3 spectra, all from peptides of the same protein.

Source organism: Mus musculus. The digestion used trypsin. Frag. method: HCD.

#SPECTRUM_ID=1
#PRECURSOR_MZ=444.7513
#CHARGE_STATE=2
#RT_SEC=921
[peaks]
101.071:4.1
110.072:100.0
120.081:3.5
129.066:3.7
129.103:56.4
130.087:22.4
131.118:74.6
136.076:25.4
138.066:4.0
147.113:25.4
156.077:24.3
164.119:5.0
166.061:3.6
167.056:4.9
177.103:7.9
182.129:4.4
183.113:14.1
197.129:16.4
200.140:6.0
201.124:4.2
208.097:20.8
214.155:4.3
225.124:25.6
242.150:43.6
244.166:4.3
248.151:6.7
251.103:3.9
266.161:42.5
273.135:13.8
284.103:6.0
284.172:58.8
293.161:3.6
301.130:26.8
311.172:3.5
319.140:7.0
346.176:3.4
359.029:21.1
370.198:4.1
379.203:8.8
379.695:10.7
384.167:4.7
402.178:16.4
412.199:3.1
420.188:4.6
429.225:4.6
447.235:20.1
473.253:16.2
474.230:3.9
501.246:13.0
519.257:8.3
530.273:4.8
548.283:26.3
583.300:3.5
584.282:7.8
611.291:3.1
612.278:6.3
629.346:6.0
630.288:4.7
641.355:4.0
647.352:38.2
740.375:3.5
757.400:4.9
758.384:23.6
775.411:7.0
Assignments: 147.11: y1 | 284.17: y2 | 447.24: y3 | 548.28: y4 | 647.35: y5 | 775.41: y6 | 242.15: b2 | 129.10: y1-H2O | 130.09: y1-NH3 | 266.16: y2-H2O | 429.23: y3-H2O | 530.27: y4-H2O | 629.35: y5-H2O | 757.40: y6-H2O | 758.38: y6-NH3 | 379.20: y6-H2O++ | 379.70: y6-NH3++ | 225.12: b2-NH3 | 214.16: a2 | 183.11: internal VT-H2O | 201.12: internal VT | 273.14: internal YH-CO | 301.13: internal YH | 384.17: internal TYH-H2O | 402.18: internal TYH | 501.25: internal VTYH | 101.07: Imm-Q | 110.07: Imm-H | 136.08: Imm-Y
What it could be: {"LQVTYHK": "99%"}

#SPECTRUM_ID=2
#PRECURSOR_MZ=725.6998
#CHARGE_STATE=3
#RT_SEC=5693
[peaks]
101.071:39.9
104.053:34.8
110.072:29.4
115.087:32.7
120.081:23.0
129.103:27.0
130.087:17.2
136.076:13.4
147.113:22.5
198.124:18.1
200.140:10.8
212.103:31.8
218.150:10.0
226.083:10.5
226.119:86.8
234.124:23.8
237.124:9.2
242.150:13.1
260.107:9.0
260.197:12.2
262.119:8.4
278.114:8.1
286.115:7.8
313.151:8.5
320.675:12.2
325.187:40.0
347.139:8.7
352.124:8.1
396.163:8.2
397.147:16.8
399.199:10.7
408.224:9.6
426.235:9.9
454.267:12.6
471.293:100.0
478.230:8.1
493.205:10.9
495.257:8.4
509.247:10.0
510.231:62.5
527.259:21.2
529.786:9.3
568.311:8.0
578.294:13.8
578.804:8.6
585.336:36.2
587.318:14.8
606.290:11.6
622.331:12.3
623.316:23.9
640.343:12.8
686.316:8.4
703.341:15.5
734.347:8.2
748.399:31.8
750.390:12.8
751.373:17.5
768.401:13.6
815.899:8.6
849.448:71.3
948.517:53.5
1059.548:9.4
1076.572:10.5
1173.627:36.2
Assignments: 147.11: y1 | 260.20: y2 | 471.29: y4 | 585.34: y5 | 748.40: y6 | 849.45: y7 | 948.52: y8 | 1076.57: y9 | 1173.63: y10 | 587.32: y10++ | 527.26: b5 | 640.34: b6 | 768.40: b7 | 129.10: y1-H2O | 130.09: y1-NH3 | 454.27: y4-NH3 | 568.31: y5-NH3 | 1059.55: y9-NH3 | 529.79: y9-H2O++ | 578.80: y10-NH3++ | 226.08: b2-NH3 | 396.16: b4-H2O | 397.15: b4-NH3 | 509.25: b5-H2O | 510.23: b5-NH3 | 622.33: b6-H2O | 623.32: b6-NH3 | 750.39: b7-H2O | 751.37: b7-NH3 | 101.07: a1 | 198.12: internal PQ-CO | 212.10: internal NP | 226.12: internal PQ | 242.15: internal LQ | 278.11: internal YN | 286.12: internal NGN | 313.15: internal SPQ | 325.19: internal PQV | 399.20: internal NGNL | 426.24: internal PQVT | 478.23: internal VTYN | 703.34: internal PQVTYN | 104.05: Imm-M | 136.08: Imm-Y
What it could be: {"QNGNLLQM[+15.9949]SPQVTYNPNLK": "99%"}

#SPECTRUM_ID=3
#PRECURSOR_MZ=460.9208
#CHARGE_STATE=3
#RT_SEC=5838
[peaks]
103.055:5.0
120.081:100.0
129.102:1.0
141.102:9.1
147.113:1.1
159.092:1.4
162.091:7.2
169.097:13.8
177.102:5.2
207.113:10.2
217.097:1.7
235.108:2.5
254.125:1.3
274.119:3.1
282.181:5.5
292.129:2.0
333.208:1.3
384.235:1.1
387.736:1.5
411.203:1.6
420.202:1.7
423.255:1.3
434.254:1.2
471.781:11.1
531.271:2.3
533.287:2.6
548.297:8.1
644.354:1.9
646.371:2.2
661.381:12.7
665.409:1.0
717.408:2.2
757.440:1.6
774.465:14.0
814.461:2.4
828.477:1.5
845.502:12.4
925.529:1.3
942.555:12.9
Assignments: 147.11: y1 | 434.25: y3 | 548.30: y4 | 661.38: y5 | 774.47: y6 | 387.74: y6++ | 845.50: y7 | 423.26: y7++ | 942.56: y8 | 471.78: y8++ | 235.11: b2 | 292.13: b3 | 129.10: y1-H2O | 531.27: y4-NH3 | 644.35: y5-NH3 | 757.44: y6-NH3 | 828.48: y7-NH3 | 925.53: y8-NH3 | 217.10: b2-H2O | 274.12: b3-H2O | 207.11: a2 | 141.10: internal PA-CO | 169.10: internal PA | 282.18: internal PAL | 384.24: internal INR | 665.41: internal PALINR | 120.08: Imm-F
What it could be: {"FSGFPALINRMK": "99%"}

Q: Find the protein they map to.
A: Sucrase-isomaltase, intestinal (Mgam, A0A571BF69).